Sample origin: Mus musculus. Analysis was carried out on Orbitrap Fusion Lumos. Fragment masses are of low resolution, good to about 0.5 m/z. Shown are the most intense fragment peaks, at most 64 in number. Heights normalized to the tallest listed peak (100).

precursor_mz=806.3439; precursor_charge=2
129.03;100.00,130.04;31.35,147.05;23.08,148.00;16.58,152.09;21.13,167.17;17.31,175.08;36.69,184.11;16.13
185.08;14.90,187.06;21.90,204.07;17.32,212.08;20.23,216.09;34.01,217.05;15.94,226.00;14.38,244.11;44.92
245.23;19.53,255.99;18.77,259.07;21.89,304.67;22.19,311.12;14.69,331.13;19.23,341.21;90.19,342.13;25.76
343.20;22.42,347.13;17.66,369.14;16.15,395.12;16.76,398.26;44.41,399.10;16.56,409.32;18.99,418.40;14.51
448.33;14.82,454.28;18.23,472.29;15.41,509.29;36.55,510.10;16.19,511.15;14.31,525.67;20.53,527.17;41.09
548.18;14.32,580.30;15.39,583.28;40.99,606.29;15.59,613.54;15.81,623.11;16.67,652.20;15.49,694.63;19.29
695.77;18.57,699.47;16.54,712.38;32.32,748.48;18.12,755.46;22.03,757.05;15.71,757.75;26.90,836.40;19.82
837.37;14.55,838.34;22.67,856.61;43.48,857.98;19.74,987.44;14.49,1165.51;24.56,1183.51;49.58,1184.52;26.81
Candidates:
1. DSKS[Phospho]EETLDEGPPK, 85%
2. DSKSEET[Phospho]LDEGPPK, 10%
Modified residues: phosphorylation on S4
Calculated monoisotopic mass: 1610.6713 Da
Precursor neutral mass: 1610.673 Da
Order taken from the database: D1-K3, S4-E6, L8-D9
Peak assignments (best match): 129.03 -> y1-H2O, 147.05 -> y1, 175.08 -> a2, 244.11 -> y2, 331.13 -> b3, 341.21 -> y3, 398.26 -> y4, 399.10 -> y4 isotope, 509.29 -> y5-H2O, 510.10 -> y5-H2O isotope, 527.17 -> y5, 755.46 -> y7, 838.34 -> y8-H2O, 856.61 -> y8, 987.44 -> b9-H3PO4, 1183.51 -> y11-H3PO4, 1184.52 -> y11-H3PO4 isotope